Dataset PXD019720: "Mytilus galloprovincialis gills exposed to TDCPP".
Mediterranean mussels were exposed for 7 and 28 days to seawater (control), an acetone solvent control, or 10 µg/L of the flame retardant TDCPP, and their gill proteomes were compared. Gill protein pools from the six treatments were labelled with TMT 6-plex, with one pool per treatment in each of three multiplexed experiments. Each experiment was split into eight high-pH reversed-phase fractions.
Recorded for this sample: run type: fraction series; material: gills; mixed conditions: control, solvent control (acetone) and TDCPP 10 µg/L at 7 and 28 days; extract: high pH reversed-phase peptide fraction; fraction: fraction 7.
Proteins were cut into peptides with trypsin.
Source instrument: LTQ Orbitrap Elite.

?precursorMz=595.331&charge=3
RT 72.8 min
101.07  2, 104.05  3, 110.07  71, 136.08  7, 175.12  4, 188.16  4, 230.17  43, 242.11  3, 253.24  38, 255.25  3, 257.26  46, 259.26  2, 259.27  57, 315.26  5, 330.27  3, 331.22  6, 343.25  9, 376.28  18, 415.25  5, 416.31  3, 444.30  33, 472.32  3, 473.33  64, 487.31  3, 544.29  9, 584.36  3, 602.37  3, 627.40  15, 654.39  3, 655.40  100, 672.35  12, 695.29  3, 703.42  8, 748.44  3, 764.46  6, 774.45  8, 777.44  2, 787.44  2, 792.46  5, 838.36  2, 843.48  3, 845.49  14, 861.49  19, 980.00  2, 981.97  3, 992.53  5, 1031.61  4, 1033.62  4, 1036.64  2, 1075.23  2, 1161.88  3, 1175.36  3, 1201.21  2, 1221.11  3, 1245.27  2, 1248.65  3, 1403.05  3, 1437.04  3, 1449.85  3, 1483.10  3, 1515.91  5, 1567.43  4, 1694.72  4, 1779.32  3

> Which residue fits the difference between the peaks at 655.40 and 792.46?
The two peaks differ by 137.06; this matches histidine (H), residue mass 137.06.

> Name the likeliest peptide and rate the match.
(tmt)-TLPNHMSATEPK(tmt)
Certainty: 99%

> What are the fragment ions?
mz,ion
104.05,imm(M)
110.07,imm(H)
230.17,tag ion
331.22,b1
376.28,y1
416.31,a2
444.30,b2
473.33,y2
584.36,y3-H2O
602.37,y3
627.40,a4
655.40,b4
703.42,y4
764.46,a5
774.45,y5
792.46,b5
843.48,y6-H2O
861.49,y6
992.53,y7

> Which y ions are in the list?
y1, y2, y3, y4, y5, y6 and y7.

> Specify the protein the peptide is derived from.
VWFA domain-containing protein (MGAL_10B020581, A0A8B6E074), residues 180 to 191.

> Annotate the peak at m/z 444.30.
The identity of the m/z 444.30 peak is b2: the first 2 residues (TL), charge 1+.

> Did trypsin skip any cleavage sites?
Count: 0.